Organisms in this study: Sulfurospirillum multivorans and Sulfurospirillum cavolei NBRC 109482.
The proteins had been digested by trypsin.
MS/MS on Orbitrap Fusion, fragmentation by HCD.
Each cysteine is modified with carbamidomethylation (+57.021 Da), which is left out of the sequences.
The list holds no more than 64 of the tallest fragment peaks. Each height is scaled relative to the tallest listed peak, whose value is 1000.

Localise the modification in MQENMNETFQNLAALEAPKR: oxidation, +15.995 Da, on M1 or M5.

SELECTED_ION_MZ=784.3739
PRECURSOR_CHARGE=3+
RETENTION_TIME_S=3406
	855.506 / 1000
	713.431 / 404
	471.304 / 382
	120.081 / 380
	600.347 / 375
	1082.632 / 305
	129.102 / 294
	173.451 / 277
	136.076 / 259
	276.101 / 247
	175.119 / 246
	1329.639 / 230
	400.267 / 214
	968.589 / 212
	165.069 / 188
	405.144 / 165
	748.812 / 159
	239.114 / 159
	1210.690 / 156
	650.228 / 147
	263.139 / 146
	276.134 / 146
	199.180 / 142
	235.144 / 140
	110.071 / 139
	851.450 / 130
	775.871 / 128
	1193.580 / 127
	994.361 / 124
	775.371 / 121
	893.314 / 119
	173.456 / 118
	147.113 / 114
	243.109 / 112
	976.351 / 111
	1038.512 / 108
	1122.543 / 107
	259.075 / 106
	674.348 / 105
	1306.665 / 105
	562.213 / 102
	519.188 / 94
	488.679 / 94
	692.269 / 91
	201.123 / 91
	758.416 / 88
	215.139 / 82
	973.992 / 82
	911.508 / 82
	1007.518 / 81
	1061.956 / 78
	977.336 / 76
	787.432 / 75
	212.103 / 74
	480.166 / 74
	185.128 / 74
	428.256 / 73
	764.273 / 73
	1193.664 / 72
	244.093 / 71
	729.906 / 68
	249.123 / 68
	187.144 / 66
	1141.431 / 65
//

The modification resides on M1; written in full, M(ox)QENMNETFQNLAALEAPKR. b2+ at 276.101, b3+ at 405.144 and y18++ at 1038.512 can be matched with the modification on M1, but not with it on M5.

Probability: 99%
Interpreted peaks: 175.119 is y1+ | 400.267 is y3+ | 471.304 is y4+ | 600.347 is y5+ | 713.431 is y6+ | 855.506 is y8+ | 428.256 is y8++ | 968.589 is y9+ | 1082.632 is y10+ | 1210.690 is y11+ | 729.906 is y13++ | 851.450 is y15++ | 973.992 is y17++ | 1038.512 is y18++ | 276.101 is b2+ | 405.144 is b3+ | 519.188 is b4+ | 650.228 is b5+ | 764.273 is b6+ | 893.314 is b7+ | 994.361 is b8+ | 1141.431 is b9+ | 1193.664 is y11-NH3+ | 212.103 is b2-CH4SO+ | 259.075 is b2-NH3+ | 976.351 is b8-H2O+ | 977.336 is b8-NH3+ | 185.128 is internal LA | 243.109 is internal QN | 244.093 is internal EN | 249.123 is internal TF | 276.134 is internal FQ | 120.081 is immonium F